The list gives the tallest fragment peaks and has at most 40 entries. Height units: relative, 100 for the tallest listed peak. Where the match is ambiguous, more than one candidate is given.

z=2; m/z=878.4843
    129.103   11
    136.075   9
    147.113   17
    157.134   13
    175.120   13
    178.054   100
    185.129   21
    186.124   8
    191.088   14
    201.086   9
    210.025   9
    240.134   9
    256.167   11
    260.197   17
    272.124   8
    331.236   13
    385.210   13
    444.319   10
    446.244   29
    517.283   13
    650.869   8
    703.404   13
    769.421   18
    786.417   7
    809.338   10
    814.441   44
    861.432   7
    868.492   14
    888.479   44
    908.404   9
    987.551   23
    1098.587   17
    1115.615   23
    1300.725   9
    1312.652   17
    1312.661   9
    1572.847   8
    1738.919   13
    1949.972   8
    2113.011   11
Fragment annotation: 147.113 is y1 +K; 260.197 is y2 +L; 331.236 is y3 +A; 444.319 is y4 +L; 703.404 is y7 +GSD; 888.479 is y9 +GQ; 987.551 is y10 +V; 1115.615 is y11 +Q; 1300.725 is y12 +K(cam); 650.869 is y12++; 185.129 is b2 +AI; 256.167 is b3 +A; 385.210 is b4 +E; 769.421 is b7 +AK(cam)Q; 868.492 is b8 +V; 1312.652 is b13; 129.103 is y1-H2O; 1098.587 is y11-NH3; 157.134 is a2; 201.086 is internal AE; 272.124 is internal AEA
Ranking:
1. AIAEAK(cam)QVGQGSDLALK, very likely, 90%
Modifications: carbamidomethylation on K6
Elemental formula: C75H130N22O26
Calculated monoisotopic mass: 1754.9527 Da
Mass error: +0.8 ppm
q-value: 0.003
Protein match: Phosphate-binding protein (pstS1, A0ABY3Z5U7)
Position in protein: 285-301
Taxon: Streptomyces rimosus
Precursor neutral mass: 1754.954 Da

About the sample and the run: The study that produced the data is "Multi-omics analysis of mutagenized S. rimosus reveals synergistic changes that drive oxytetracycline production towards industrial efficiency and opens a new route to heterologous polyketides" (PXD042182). The sample was obtained from Streptomyces rimosus subsp. rimosus. Digestion enzyme: trypsin. Spectra from Q Exactive HF. Note that fragments of known charge are reported as if singly charged.